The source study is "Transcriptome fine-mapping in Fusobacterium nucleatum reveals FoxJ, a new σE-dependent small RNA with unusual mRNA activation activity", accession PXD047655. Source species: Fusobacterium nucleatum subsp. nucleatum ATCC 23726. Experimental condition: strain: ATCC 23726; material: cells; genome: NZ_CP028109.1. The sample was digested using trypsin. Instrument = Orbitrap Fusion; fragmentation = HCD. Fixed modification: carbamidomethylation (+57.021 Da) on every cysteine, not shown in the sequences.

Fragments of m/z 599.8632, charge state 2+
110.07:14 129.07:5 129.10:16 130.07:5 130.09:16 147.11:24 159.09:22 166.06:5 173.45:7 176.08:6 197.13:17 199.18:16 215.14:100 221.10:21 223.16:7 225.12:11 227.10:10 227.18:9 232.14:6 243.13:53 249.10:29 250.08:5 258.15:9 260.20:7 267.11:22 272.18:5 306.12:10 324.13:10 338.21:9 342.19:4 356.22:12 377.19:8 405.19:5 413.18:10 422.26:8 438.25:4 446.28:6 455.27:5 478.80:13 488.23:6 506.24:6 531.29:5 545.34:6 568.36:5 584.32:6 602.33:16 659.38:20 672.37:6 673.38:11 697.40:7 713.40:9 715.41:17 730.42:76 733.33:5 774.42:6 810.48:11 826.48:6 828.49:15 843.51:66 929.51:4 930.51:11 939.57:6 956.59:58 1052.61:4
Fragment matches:
ion	m/z
y1 +K	147.11
y4 +RIE	545.34
y5 +N	659.38
y6 +A	730.42
y7 +L	843.51
y7^2	422.26
y8 +L	956.59
y8^2	478.80
b2 +EI	243.13
b3 +L	356.22
b7	810.48
b9 +IE	1052.61
y1-H2O	129.10
y1-NH3	130.09
y2-H2O	258.15
y6-NH3	713.40
y7-NH3	826.48
y8-NH3	939.57
b2-H2O	225.12
b3-H2O	338.21
a2	215.14
int(IL-CO)	199.18
int(IL)	227.18
int(ANR)	342.19
int(LANR)	455.27
Top hit: EILLANRIEK - firm, 99%
Modified residues: none
Share of listed intensity explained: 60%
Cleavages seen: 7 of 9
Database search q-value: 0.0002
Organism: Fusobacterium nucleatum
Precursor neutral mass: 1197.712 Da
Order taken from the database: E1-I2, I8-E9